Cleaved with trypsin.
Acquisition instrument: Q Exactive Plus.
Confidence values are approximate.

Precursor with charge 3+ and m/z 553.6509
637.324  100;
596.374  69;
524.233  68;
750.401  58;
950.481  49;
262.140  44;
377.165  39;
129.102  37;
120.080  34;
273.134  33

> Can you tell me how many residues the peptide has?
The peptide is 15 residues long.

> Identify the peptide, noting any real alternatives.
1) SKAPLVLAELLFDDK 0.99

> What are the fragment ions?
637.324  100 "y5";
596.374  69 "b6";
524.233  68 "y4";
750.401  58 "y6";
950.481  49 "y8";
262.140  44 "y2";
377.165  39 "y3";
129.102  37 "y1-H2O";
120.080  34 "F immonium";
273.134  33 "unknown"

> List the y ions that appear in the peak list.
y2, y3, y4, y5, y6 and y8.

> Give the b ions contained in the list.
b6.

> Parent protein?
Eukaryotic translation initiation factor 5 (NEZAVI_LOCUS10206, A0A9P0HFR4), residues 281 to 295.

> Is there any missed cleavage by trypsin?
1 found, after K2.